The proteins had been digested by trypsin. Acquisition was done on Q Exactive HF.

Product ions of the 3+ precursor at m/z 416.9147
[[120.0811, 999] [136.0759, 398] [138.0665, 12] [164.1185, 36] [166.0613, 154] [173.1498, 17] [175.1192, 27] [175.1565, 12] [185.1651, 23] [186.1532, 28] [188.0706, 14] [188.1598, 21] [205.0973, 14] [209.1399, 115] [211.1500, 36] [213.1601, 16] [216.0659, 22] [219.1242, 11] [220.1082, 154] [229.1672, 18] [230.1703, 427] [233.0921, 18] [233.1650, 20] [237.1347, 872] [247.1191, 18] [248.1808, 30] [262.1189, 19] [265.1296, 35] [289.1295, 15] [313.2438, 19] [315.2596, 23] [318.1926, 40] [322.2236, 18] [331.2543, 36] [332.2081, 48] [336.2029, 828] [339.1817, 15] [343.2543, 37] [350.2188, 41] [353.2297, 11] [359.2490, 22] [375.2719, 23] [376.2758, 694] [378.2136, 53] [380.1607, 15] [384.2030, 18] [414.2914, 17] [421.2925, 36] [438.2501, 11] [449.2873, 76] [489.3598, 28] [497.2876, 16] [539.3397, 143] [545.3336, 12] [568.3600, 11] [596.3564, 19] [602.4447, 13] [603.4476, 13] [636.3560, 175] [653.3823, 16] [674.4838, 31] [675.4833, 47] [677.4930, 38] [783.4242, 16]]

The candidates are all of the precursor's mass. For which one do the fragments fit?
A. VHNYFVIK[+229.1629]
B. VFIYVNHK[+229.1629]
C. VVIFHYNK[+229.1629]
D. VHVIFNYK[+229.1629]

D = VHVIFNYK[+229.1629]. Match counts for b and y ions: 3 for A, 1 for B, 3 for C and 7 for D.

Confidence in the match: secure
Marked peaks: y1 at 376.2758 | y2 at 539.3397 | y3 at 653.3823 | b2 at 237.1347 | b3 at 336.2029 | b4 at 449.2873 | b5 at 596.3564 | y1-NH3 at 359.2490 | y3-NH3 at 636.3560 | y4-NH3 at 783.4242 | b2-H2O at 219.1242 | b3-H2O at 318.1926 | a2 at 209.1399 | a4 at 421.2925 | a5 at 568.3600 | int VI-CO at 185.1651 | int VI at 213.1601 | int FN at 262.1189 | int HVI at 350.2188 | int HVIF at 497.2876 | imm(F) at 120.0811 | imm(Y) at 136.0759 | cleaved tag at 230.1703